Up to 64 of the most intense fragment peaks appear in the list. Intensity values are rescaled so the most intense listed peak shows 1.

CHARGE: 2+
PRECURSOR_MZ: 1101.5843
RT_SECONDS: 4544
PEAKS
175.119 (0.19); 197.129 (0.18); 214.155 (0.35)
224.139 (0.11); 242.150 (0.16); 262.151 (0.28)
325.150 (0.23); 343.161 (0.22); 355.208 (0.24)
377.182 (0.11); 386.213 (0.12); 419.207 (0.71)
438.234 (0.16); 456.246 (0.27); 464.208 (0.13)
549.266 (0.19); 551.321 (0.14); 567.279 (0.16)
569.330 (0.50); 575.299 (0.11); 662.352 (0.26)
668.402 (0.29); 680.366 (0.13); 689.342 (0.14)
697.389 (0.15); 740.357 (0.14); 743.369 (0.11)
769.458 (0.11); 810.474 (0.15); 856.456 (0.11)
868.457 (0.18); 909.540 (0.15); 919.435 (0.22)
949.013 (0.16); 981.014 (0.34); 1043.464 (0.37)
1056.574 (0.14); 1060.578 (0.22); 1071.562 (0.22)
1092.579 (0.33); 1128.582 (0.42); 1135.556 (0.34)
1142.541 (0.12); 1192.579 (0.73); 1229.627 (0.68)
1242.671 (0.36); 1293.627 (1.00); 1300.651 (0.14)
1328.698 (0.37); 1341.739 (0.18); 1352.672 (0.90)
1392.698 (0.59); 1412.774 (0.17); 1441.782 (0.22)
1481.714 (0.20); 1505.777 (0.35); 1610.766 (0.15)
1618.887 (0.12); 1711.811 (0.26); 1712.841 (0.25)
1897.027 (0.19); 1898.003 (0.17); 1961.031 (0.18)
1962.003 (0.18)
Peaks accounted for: y1 +R 175.119 | y3 +PM[Oxidation] 419.207 | y5 +GV 575.299 | y6 +N 689.342 | y10 1135.556 | y11 +G 1192.579 | y12 +T 1293.627 | y13 +V 1392.698 | y14 +L 1505.777 | y19 1961.031 | y19++ 981.014 | b2 +QL 242.150 | b7 697.389 | b8 +L 810.474 | b9 +V 909.540 | y3-CH4SO 355.208 | y10-CH4SO 1071.562 | y11-CH4SO 1128.582 | y12-CH4SO 1229.627 | y13-CH4SO 1328.698 | y14-CH4SO 1441.782 | y19-CH4SO 1897.027 | y19-CH4SO++ 949.013 | b2-H2O 224.139 | b6-NH3 567.279 | b7-NH3 680.366 | a2 214.155 | precursor-H2O++ 1092.579 | int. PSGT 343.161 | int. PSGTL 456.246 | int. PSGTLL 569.330
Top candidate: QLPSGTLLVTGPYSVNGVPM[Oxidation]R
Estimated confidence: 99%
Formula: C97H160N26O30S; Calculated monoisotopic mass: 2201.1514 Da; Explained intensity: 59%; Residues the ladder does not order: Q1-L2, P3-L7, P12-V15, G17-V18, P19-M20

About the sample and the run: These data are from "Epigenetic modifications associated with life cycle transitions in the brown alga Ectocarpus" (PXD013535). Species: Ectocarpus siliculosus. Recorded for this sample: strain: Ec32; material: histones from isolated nuclei; extract: acid-extracted histones, SDS-PAGE gel band, protease digest. The protease used was trypsin. Peptides were fragmented with HCD and the spectra were recorded on Q Exactive HF-X.